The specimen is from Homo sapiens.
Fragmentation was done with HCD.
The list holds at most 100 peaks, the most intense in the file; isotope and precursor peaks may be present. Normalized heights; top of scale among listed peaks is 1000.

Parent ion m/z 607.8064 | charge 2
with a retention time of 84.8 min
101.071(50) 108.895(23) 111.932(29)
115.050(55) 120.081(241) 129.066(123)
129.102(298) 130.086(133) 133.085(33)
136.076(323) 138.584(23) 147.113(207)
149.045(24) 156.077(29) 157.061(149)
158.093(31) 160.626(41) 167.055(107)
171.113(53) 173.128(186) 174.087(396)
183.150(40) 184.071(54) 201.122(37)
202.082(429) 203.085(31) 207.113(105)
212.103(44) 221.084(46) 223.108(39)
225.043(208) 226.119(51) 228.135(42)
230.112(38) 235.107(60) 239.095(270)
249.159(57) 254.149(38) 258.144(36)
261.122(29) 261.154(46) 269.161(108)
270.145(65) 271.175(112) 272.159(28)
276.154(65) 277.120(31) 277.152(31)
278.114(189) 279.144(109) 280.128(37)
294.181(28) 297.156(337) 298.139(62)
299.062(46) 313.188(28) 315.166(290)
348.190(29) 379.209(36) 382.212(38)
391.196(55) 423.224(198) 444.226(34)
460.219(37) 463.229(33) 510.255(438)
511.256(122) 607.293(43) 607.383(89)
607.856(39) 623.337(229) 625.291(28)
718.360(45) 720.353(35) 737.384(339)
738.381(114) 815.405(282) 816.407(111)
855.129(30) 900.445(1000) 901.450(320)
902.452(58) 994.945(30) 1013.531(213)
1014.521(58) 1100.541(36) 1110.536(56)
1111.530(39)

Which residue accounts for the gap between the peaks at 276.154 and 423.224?
They sit 147.070 apart, and that matches phenylalanine (F) (residue mass 147.068).

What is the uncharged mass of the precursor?
1213.598 Da [(m/z − 1.00728) × 2].

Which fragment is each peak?
y7 = 900.445 | y4 = 510.255 | b2 = 202.082 | a2 = 174.087 | y6 = 737.384 | b3-H2O = 297.156 | Imm-Y = 136.076 | y7 M+1 = 901.450 | y1-H2O = 129.102 | b3 = 315.166 | Imm-F = 120.081 | y5 = 623.337 | y8 = 1013.531 | y1 = 147.113 | y3 = 423.224 | int YN = 278.114 | int SI-CO = 173.128 | y1-NH3 = 130.086 | y4 M+1 = 511.256 | y6 M+1 = 738.381 | int SF-CO = 207.113 | y2 = 276.154 | b3-NH3 = 298.139 | int SF = 235.107 | y7 M+2 = 902.452 | int IY-CO = 249.159 | int IYN = 391.196 | b2-H2O = 184.071 | int NI = 228.135 | int SI = 201.122 | b4-H2O = 460.219 | y2-H2O = 258.144 | y6-NH3 = 720.353 | b2 M+1 = 203.085 | int FE = 277.120 | int IY = 277.152 | int ISF = 348.190

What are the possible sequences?
1. NSIYNISFEK, 0.99

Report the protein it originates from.
Zona pellucida-binding protein 1 (ZPBP, Q9BS86), residues 183 to 192.

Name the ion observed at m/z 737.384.
The signal at m/z 737.384 corresponds to y6, namely the last 6 residues (NISFEK), charge 1+.